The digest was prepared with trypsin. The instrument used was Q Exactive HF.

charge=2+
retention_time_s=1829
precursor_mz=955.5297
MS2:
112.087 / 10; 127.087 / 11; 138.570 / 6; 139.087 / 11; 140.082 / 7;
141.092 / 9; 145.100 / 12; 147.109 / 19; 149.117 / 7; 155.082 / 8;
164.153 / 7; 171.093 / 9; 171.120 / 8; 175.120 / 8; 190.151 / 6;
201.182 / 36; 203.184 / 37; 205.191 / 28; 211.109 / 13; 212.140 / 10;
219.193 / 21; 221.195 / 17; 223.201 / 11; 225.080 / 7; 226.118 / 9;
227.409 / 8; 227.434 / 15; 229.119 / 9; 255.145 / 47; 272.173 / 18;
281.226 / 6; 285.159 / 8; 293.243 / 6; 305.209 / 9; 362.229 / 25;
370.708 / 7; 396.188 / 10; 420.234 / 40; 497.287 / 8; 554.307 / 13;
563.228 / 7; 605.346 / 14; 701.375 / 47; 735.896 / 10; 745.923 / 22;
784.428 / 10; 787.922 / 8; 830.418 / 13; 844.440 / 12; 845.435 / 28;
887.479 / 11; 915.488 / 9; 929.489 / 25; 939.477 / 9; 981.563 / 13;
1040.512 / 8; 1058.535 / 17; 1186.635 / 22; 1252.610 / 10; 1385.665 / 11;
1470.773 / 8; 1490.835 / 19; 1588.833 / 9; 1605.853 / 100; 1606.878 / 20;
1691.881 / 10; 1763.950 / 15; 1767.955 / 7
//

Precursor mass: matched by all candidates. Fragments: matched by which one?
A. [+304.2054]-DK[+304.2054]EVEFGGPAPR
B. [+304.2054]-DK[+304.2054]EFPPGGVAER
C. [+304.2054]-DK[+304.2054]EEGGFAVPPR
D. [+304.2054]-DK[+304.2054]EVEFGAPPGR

A
Count of matched b and y ions: 13 for A, 7 for B, 7 for C and 10 for D.

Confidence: secure
Fragment assignments: imm(R-NH3) (112.087); y1 (175.120); int(GPA) (226.118); y2-NH3 (255.145); y2 (272.173); b1 (420.234); y5 (497.287); y6 (554.307); y7 (701.375); b8^2+ (735.896); y11^2+ (745.923); b9^2+ (784.428); y8 (830.418); y9 (929.489); y10-H2O (1040.512); y10 (1058.535); y11 (1490.835)